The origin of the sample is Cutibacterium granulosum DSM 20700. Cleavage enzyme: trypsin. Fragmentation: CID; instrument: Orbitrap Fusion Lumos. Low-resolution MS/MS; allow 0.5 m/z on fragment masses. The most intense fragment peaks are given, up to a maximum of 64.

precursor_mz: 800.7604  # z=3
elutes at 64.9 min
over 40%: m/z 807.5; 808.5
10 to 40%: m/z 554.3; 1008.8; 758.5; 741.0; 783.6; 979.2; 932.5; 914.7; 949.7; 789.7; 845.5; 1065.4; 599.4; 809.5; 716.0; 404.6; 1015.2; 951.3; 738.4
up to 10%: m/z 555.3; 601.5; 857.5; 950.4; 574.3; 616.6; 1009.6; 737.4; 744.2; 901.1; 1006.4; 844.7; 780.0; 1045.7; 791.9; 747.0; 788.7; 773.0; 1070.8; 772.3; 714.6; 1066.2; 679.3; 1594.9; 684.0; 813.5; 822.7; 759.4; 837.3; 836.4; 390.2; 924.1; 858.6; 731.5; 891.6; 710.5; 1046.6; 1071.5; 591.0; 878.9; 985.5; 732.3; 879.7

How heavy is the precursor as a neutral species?
2399.259 Da, found by subtracting 1.00728 from the m/z and multiplying the difference by 3.

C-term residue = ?
Lysine, written K.

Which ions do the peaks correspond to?
554.3 [y6], 710.5 [y8], 807.5 [y9], 404.6 [y9 2+], 679.3 [y14 2+], 744.2 [y15 2+], 949.7 [y20 2+], 1006.4 [y21 2+], 390.2 [b3], 574.3 [b5], 758.5 [b7], 857.5 [b8], 591.0 [b11 2+], 684.0 [b13 2+], 741.0 [b14 2+], 924.1 [b18 2+], 555.3 [y6 isotope], 759.4 [b7 isotope], 808.5 [y9 isotope], 858.6 [b8 isotope]

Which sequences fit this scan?
YPELAALVGEHADNLPGVPGVGPK [very high]

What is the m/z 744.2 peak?
Assignment for m/z 744.2: y15 2+, i.e. the last 15 residues (EHADNLPGVPGVGPK), charge 2+.